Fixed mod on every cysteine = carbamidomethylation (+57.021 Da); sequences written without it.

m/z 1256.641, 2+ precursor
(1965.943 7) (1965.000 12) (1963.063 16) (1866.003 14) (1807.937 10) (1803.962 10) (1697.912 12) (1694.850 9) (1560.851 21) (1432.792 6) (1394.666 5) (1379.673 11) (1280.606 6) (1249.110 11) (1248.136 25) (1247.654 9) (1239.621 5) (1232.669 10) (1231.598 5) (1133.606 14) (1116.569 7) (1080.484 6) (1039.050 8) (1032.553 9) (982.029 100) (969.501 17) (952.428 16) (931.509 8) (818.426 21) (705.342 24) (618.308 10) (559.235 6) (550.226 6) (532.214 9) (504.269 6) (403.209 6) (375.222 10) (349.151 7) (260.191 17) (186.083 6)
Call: ANYSNPPAHGASIVTTILSNEDLK
Probability correct: 99%
Calculated monoisotopic mass: 2511.2605 Da; Explained intensity: 79%; Protein: Aminotransferase (GPY51_00350, A0A6L9JIC2); Observed mass: 2511.267 Da
Peak labels: 375.222 [y3], 504.269 [y4], 618.308 [y5], 705.342 [y6], 818.426 [y7], 931.509 [y8], 1032.553 [y9], 1133.606 [y10], 1232.669 [y11], 1432.792 [y13], 1560.851 [y15], 1697.912 [y16], 1866.003 [y18], 1963.063 [y19], 982.029 [y19^2], 1039.050 [y20^2], 349.151 [b3], 550.226 [b5], 952.428 [b9], 1080.484 [b11], 1280.606 [b13], 1379.673 [b14], 1694.850 [b17], 1807.937 [b18], 1116.569 [y10-17], 532.214 [b5-18], 1248.136 [p-17^2], 403.209 [internal-PPAH]

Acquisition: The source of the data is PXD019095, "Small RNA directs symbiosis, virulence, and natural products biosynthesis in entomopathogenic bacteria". Taxon: Photorhabdus laumondii. The peptides come from proteins digested with trypsin. Instrument: Q Exactive.